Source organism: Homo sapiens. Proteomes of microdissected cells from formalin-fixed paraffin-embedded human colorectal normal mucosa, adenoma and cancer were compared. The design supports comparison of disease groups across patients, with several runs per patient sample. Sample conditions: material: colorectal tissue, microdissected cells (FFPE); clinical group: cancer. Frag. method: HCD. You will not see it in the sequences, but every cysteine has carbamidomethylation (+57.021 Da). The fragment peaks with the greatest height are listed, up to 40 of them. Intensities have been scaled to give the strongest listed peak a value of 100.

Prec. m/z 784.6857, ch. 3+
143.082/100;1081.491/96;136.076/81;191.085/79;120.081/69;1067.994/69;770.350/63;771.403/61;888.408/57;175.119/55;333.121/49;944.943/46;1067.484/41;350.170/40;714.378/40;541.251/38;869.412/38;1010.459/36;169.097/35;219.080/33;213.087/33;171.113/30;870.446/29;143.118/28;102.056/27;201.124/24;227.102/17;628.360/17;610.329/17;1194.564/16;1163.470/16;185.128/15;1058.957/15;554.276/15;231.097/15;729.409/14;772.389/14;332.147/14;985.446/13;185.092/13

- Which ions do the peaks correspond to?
  102.06 is E immonium | 120.08 is F immonium | 175.12 is y1 | 185.09 is PD-CO internal | 191.09 is a2 | 213.09 is PD internal | 219.08 is b2 | 333.12 is b3 | 541.25 is y9 2+ | 554.28 is y4 | 770.35 is y6 | 869.41 is y7 | 888.41 is y15 2+ | 944.94 is y16 2+ | 1010.46 is y17 2+ | 1058.96 is y18-NH3 2+ | 1067.48 is y18 2+ | 1067.99 is y18 2+ iso1 | 1081.49 is y9 | 1194.56 is y10

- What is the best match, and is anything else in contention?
  1) SMNMLNSNHELPDVSEFMTR (99%)